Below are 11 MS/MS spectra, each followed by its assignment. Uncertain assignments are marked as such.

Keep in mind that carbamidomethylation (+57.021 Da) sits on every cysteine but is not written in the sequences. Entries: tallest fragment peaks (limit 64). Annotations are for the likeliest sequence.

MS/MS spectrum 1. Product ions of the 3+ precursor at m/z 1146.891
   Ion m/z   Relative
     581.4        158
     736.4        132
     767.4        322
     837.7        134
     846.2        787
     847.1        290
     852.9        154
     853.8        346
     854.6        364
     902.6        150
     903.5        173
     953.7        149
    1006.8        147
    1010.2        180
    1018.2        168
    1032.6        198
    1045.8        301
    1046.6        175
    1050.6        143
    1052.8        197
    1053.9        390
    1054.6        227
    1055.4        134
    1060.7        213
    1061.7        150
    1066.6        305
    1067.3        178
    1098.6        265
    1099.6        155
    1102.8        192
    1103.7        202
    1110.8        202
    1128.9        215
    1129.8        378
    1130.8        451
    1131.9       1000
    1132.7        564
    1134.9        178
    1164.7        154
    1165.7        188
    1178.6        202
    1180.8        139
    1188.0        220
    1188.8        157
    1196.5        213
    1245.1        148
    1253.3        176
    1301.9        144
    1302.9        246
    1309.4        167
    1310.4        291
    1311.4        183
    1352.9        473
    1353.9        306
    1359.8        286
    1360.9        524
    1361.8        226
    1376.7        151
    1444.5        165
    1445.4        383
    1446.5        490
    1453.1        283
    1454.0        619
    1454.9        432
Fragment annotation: 581.4 is y5, 767.4 is y7 +SV, 1050.6 is y10 +GLL, 1164.7 is y11 +N, 1376.7 is y13 +PD, 846.2 is y16²⁺ +GTR, 902.6 is y17²⁺ +I, 1010.2 is y19²⁺ +NT, 1045.8 is y20²⁺ +A, 1102.8 is y21²⁺ +N, 1130.8 is y22²⁺ +G, 1188.0 is y23²⁺ +I, 1245.1 is y24²⁺ +N, 1301.9 is y25²⁺ +N, 1453.1 is y27²⁺ +W[+15.9949]T, 1066.6 is y29³⁺ +YQ, 736.4 is b5, 1178.6 is b9, 903.5 is b16²⁺
First choice: LEYQW[+15.9949]TNNIGNANTIGTRPDNGLLSVGVSYR (possible)
Measured neutral mass: 3437.651 Da

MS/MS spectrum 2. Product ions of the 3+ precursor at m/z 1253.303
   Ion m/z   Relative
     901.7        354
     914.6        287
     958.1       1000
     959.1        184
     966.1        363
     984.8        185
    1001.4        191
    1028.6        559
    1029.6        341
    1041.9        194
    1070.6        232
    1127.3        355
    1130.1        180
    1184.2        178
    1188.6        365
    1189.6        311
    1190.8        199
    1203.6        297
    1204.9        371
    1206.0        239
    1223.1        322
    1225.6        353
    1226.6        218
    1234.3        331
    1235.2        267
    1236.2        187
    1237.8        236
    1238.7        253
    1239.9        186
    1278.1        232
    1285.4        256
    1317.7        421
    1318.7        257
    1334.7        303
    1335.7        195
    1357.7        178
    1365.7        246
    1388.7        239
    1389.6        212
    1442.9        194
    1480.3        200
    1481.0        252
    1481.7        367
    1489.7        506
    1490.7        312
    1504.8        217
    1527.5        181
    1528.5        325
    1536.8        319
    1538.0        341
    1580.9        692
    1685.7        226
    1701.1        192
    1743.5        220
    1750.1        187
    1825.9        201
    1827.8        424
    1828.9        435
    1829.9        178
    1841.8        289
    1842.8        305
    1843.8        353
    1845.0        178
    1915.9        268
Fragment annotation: 1028.6 is y9, 1188.6 is y10 +C, 1317.7 is y11 +E, 1388.7 is y12 +A, 1489.7 is y13 +T, 1481.7 is y27²⁺, 1538.0 is y28²⁺ +L, 1234.3 is y34³⁺, 1225.6 is b12, 1536.8 is b15 +PVD, 901.7 is b17²⁺ +HQ, 958.1 is b18²⁺ +L, 1365.7 is b26²⁺, 1750.1 is b33²⁺, 1204.9 is b34³⁺ +L, 1029.6 is y9 13C, 1189.6 is y10 13C, 1226.6 is b12 13C, 1318.7 is y11 13C, 1389.6 is y12 13C, 1490.7 is y13 13C
First choice: GNVVNLSLGFSHPVDHQLP[+15.9949]AGITAECPTQTEIVLK (unlikely); or GNVVNLSLGFSHPVDH[+15.9949]QLPAGITAECPTQTEIVLK (unlikely)
Localization is not certain.
Measured neutral mass: 3756.887 Da

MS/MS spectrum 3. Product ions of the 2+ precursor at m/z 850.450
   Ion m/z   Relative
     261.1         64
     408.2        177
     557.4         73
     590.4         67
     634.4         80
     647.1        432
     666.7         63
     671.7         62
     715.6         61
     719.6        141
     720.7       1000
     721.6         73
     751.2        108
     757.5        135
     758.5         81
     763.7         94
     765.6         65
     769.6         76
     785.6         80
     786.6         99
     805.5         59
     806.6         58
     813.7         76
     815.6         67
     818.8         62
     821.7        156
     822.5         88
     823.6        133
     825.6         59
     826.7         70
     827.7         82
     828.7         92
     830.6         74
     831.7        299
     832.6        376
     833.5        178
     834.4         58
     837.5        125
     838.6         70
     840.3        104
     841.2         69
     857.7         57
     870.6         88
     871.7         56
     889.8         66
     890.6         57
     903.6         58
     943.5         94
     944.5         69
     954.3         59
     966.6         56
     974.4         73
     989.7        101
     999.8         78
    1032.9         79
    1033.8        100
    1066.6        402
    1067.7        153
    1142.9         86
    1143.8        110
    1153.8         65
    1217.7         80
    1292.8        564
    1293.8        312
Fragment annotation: 557.4 is y5, 757.5 is y7 +SI, 870.6 is y8 +I, 1066.6 is y10 +PV, 1292.8 is y12 +PE, 647.1 is y12²⁺, 720.7 is y13²⁺ +F, 261.1 is b2 +ME, 408.2 is b3 +F, 634.4 is b5 +PE, 830.6 is b7 +PV, 943.5 is b8 +I, 758.5 is y7 13C, 871.7 is y8 13C, 944.5 is b8 13C, 1067.7 is y10 13C, 1293.8 is y12 13C
First choice: MEFPEPVISIAVE[+14.0157]PK (unlikely)
Measured neutral mass: 1698.885 Da

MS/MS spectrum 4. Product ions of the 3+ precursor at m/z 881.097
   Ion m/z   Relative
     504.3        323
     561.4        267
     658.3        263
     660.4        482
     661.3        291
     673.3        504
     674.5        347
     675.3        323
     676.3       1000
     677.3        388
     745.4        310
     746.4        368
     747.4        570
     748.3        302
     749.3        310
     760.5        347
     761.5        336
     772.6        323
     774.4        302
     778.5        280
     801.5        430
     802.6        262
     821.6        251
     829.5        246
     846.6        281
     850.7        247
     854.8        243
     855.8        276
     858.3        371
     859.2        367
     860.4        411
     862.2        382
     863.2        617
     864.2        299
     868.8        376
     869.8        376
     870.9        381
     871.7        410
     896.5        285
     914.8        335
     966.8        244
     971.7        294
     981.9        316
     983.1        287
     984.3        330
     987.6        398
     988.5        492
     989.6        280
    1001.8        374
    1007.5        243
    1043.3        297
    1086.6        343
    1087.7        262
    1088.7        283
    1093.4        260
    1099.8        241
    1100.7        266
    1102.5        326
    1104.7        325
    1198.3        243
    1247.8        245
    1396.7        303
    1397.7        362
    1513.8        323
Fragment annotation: 1099.8 is y10, 1396.7 is y13 +TPV, 747.4 is y14²⁺ +P, 868.8 is y16²⁺ +GW, 561.4 is b5, 673.3 is b12²⁺, 914.8 is b17²⁺, 971.7 is b18²⁺ +N, 1247.8 is b23²⁺, 896.5 is y8-H2O
First choice: RTSESELTGWPTPVANTNPQPETK with an M+1 precursor (likely)
Measured neutral mass: 2640.269 Da (M+1 peak)

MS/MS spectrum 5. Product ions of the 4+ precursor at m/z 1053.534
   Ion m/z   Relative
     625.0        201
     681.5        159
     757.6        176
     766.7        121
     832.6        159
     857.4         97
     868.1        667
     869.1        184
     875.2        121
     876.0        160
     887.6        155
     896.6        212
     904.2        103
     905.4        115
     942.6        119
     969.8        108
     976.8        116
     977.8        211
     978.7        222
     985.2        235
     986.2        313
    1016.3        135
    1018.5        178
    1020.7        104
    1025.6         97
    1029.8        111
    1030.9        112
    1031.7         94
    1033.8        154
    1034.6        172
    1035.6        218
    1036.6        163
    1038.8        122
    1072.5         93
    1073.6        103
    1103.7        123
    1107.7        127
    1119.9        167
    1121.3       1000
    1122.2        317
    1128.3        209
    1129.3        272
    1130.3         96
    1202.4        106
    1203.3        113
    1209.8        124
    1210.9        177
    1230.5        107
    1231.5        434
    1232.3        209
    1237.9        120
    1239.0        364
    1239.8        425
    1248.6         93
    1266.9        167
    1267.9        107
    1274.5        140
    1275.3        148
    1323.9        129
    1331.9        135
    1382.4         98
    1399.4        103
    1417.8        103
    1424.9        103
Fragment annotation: 1016.3 is y20²⁺, 1129.3 is y22²⁺ +P[+15.9949]I, 1210.9 is y23²⁺ +Y, 1239.0 is y24²⁺ +G, 1331.9 is y26²⁺ +NA, 1382.4 is y27²⁺ +T, 905.4 is b8, 1018.5 is b9 +L, 1248.6 is b11 +TE, 625.0 is b11²⁺, 681.5 is b12²⁺ +L, 868.1 is b16²⁺, 896.6 is b17²⁺ +G, 1034.6 is b19²⁺ +YP[+15.9949]
First choice: ISEETHHALTELSTNAGYP[+15.9949]ITETLSGSGDLGQVLVDAIKK (unlikely)
Measured neutral mass: 4210.107 Da

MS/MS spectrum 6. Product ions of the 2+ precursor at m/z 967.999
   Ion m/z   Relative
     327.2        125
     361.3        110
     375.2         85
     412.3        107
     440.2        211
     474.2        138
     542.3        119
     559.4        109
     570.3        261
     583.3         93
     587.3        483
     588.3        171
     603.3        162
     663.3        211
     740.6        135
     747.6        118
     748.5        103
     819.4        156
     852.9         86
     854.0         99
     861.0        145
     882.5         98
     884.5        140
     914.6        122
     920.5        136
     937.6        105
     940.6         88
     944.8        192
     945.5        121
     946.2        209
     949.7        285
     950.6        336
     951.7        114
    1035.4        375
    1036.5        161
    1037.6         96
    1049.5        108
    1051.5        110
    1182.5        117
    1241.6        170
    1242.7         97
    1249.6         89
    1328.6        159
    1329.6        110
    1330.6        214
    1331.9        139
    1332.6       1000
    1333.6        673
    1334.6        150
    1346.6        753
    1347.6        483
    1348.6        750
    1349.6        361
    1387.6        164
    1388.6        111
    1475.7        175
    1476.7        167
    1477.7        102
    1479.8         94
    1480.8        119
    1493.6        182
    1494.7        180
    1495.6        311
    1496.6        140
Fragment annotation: 361.3 is y3 +SVR, 663.3 is y6 +CAA, 819.4 is y8 +GV, 920.5 is y9 +T, 1035.4 is y10 +D, 1348.6 is y13 +P[+15.9949]SI, 1495.6 is y14 +F, 327.2 is b3 +VLN, 440.2 is b4 +I, 587.3 is b5 +F, 1330.6 is y13-H2O, 570.3 is b5-NH3, 882.5 is b8-H2O, 412.3 is a4, 1475.7 is a14, 588.3 is b5 13C, 1036.5 is y10 13C, 1349.6 is y13 13C, 1496.6 is y14 13C
First choice: VLNIFP[+15.9949]SIDTGVCAASVR (possible)
Measured neutral mass: 1933.983 Da

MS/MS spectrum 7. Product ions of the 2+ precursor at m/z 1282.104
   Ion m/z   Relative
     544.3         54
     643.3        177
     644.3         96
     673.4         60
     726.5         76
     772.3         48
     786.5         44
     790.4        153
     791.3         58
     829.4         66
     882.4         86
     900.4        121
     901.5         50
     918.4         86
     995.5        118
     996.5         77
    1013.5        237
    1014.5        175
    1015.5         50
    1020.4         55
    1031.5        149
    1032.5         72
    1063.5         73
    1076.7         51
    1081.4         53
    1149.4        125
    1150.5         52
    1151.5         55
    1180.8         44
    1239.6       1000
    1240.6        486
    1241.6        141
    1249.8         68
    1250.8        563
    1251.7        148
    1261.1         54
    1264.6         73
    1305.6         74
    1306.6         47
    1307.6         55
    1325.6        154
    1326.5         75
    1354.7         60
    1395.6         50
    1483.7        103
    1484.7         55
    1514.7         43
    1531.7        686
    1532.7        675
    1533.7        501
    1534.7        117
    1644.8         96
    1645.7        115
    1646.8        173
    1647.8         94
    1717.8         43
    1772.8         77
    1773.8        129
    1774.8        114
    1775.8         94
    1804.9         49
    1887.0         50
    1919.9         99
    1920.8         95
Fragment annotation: 643.3 is y6, 790.4 is y7 +M[+15.9949], 1020.4 is y9 +MV, 1149.4 is y10 +E, 1305.6 is y12 +GV, 1531.7 is y14 +PE, 1644.8 is y15 +L, 1773.8 is y16 +E, 1887.0 is y17 +I, 918.4 is b9, 1031.5 is b10 +L, 1772.8 is b17, 1919.9 is b18 +M[+15.9949], 900.4 is b9-H2O, 1013.5 is b10-H2O, 1239.6 is b12-H2O, 1395.6 is b14-H2O, 1645.7 is a16, 644.3 is y6 13C, 791.3 is y7 13C, 901.5 is b9-H2O 13C, 1014.5 is b10-H2O 13C, 1032.5 is b10 13C, 1150.5 is y10 13C, 1240.6 is b12-H2O 13C, 1306.6 is y12 13C, 1532.7 is y14 13C, 1774.8 is y16 13C, 1920.8 is b18 13C
First choice: TTDVTGTIELPEGVEMVM[+15.9949]PGDNIK with an M+1 precursor (likely)
Measured neutral mass: 2562.193 Da (M+1 peak)

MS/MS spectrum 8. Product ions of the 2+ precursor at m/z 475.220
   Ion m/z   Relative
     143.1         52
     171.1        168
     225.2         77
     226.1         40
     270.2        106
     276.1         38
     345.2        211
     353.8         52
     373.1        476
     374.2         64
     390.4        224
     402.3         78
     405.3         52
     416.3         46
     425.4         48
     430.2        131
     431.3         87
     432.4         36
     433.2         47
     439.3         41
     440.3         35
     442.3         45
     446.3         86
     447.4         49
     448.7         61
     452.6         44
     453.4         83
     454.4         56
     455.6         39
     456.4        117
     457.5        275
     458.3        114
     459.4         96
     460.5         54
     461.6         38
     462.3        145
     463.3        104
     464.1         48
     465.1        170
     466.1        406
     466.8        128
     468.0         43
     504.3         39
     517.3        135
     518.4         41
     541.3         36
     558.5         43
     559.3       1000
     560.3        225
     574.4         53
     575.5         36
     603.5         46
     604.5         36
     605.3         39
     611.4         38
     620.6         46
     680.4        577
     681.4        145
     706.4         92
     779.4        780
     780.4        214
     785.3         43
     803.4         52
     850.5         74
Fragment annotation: 276.1 is y2 +EK, 462.3 is y3 +W, 559.3 is y4 +P, 706.4 is y5 +F, 541.3 is y4-H2O, 373.1 is b3-H2O, 785.3 is b6-H2O, 466.1 is p-H2O²⁺, 560.3 is y4 13C
First choice: ENFPWEK (probable)
Modified residues: none
Monoisotopic mass: 948.4341 Da
Measured neutral mass: 948.425 Da
Order not shown by the fragments: E1-N2, E6-K7

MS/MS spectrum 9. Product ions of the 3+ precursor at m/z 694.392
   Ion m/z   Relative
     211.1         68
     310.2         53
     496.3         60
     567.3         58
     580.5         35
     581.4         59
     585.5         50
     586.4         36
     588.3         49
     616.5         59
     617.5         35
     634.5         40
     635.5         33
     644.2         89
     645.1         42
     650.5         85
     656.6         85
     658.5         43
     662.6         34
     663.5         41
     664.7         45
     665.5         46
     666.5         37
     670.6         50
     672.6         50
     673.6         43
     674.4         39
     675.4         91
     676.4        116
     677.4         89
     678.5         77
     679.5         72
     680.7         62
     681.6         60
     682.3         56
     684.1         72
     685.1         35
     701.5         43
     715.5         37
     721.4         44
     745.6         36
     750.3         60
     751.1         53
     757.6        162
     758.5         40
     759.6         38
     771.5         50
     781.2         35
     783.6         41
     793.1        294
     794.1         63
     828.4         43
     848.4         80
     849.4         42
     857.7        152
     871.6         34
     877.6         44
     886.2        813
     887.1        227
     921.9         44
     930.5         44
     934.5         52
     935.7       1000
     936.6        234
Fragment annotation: 588.3 is y5, 757.6 is y14²⁺, 857.7 is y16²⁺ +EA, 886.2 is y17²⁺ +G, 935.7 is y18²⁺ +V, 211.1 is b2 +[+26.0157]-LA, 310.2 is b3 +V, 496.3 is b5 +GE, 567.3 is b6 +A
First choice: [+26.0157]-LAVGEALTNIAATEIGDIKR (unlikely)
Measured neutral mass: 2080.154 Da

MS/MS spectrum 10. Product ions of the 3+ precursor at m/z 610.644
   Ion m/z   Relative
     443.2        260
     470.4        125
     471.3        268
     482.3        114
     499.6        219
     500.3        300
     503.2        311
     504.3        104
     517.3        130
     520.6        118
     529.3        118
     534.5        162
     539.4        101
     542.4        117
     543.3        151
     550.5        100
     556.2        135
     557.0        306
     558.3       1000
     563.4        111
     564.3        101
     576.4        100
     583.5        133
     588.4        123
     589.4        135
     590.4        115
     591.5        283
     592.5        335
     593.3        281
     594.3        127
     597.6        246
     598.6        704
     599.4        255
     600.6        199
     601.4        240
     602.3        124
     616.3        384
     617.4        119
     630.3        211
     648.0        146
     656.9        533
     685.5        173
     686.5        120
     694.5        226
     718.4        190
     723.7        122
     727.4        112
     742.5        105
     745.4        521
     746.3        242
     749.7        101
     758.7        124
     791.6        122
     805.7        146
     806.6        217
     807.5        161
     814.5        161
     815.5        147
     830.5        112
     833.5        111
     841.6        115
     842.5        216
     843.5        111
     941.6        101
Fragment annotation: 503.2 is y4, 616.3 is y5 +I, 745.4 is y6 +E, 941.6 is y8 +PV, 471.3 is y8²⁺, 557.0 is y10²⁺ +NG, 694.5 is y12²⁺ +GW[+31.9898], 443.2 is b4, 718.4 is b6 +GW[+31.9898], 543.3 is b10²⁺, 842.5 is b15²⁺, 727.4 is y6-H2O, 504.3 is y4 13C, 617.4 is y5 13C, 746.3 is y6 13C
First choice: VTIEGW[+31.9898]NGPVEIDQIK (probable)
Modified residues: dioxidation on W6
Monoisotopic mass: 1828.9207 Da
Measured neutral mass: 1828.910 Da
Order not shown by the fragments: V1-E4, G5-W6, N7-G8, P9-V10, D13-I15

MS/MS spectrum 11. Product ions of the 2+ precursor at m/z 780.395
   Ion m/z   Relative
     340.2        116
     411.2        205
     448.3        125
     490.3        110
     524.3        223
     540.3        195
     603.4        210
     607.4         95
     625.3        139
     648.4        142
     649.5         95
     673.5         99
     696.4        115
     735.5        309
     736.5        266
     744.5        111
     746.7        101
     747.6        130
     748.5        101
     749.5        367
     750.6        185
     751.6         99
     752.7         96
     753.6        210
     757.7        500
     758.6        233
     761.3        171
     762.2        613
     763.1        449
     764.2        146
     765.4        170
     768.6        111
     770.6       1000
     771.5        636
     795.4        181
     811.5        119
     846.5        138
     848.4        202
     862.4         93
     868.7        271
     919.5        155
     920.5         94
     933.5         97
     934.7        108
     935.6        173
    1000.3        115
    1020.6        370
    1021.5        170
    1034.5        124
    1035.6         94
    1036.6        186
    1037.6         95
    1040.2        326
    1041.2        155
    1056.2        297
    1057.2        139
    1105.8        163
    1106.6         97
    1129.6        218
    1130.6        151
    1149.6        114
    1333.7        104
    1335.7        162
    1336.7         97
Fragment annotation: no ion series assigned
First choice: no reliable match
Measured neutral mass: 1558.775 Da

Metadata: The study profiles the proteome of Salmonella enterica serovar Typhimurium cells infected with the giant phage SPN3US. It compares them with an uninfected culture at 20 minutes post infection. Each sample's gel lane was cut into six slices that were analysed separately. Enzyme used for proteolysis: trypsin. Which instrument? LTQ Orbitrap Velos. MS2 resolution: low (0.5 m/z tolerance).